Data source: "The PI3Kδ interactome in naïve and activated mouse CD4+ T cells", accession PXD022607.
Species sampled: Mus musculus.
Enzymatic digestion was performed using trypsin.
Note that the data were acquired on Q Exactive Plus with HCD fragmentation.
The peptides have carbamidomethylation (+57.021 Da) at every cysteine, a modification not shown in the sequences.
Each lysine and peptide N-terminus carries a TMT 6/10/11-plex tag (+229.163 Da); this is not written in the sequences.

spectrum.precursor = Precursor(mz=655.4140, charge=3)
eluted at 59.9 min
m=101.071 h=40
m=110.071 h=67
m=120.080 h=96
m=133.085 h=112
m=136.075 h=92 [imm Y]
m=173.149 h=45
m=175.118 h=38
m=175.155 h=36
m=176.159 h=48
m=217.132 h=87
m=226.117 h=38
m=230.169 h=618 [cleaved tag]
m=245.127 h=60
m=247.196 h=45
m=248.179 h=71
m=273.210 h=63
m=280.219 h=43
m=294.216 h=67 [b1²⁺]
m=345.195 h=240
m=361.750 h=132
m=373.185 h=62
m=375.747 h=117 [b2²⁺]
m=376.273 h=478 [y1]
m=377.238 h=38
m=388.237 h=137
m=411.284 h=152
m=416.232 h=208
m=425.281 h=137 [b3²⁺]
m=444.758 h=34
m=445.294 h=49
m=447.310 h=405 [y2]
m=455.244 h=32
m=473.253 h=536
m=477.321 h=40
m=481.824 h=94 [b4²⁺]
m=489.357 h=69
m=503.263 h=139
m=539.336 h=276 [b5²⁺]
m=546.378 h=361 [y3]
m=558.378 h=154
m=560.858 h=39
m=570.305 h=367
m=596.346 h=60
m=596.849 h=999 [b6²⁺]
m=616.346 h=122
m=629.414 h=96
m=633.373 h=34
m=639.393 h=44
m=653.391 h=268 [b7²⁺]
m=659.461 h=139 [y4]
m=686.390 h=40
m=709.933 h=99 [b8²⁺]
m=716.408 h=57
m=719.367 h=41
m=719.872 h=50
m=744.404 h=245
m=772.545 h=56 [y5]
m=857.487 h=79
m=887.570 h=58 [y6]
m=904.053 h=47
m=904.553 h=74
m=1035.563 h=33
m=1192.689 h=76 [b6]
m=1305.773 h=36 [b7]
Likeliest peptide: KYVLDDLIVAK
Confidence: secure
Other contenders: none found
PTMs: only the fixed ones; Chemical formula: C84[13C]12H161N16[15N]3O23; Theoretical neutral mass: 1963.2326 Da; Error: -6.3 ppm; Bonds covered: 10 of 10; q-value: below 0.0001; Taxon: Mus musculus